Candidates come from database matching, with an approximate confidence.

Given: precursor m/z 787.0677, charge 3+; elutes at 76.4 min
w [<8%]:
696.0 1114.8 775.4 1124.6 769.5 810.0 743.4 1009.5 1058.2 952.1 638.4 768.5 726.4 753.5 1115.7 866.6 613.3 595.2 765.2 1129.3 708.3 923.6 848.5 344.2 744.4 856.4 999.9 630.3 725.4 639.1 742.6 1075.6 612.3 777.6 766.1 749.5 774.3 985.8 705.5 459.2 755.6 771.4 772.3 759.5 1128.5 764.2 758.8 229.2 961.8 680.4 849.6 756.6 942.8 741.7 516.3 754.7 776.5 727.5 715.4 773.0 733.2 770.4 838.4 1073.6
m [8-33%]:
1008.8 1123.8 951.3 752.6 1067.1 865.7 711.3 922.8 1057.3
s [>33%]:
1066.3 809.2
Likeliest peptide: LDDN(deam)GNIILDSINISKEDLEK
Reliability: 95%
Elemental formula: C100H167N25O40
Calculated mass: 2358.1802 Da
Mass error: +0.4 ppm
Explained intensity: 69%
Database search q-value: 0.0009
Protein's organism: Clostridioides difficile
Precursor neutral mass: 2358.181 Da
Labelled peaks:
- y19²⁺, 1066.3
- y14²⁺, 809.2
- y18²⁺, 1008.8
- y20²⁺, 1123.8
- y17²⁺, 951.3
- y13²⁺, 752.6
- y15²⁺, 865.7
- y19³⁺, 711.3
- y16²⁺, 922.8
- y19-H2O²⁺, 1057.3
- y12²⁺, 696.0
- y11²⁺, 638.4
- b7-NH3, 726.4
- b6-NH3, 613.3
- y7, 848.5
- y7+i, 849.6
- b7-NH3+i, 727.5

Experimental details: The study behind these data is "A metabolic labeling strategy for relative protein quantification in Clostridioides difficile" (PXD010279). The sample was sourced from Clostridioides difficile 630. Sample details: strain: 630Δerm; material: cells; extract: cytosolic protein fraction; medium: brain heart infusion (BHI) complex medium; time: early stationary phase; internal standard: 15N-labelled cells grown on 15N-CDCM. The protease here was trypsin. How were the spectra acquired? On LTQ Orbitrap Velos, using CID. Fragment masses are of low resolution, good to about 0.5 m/z.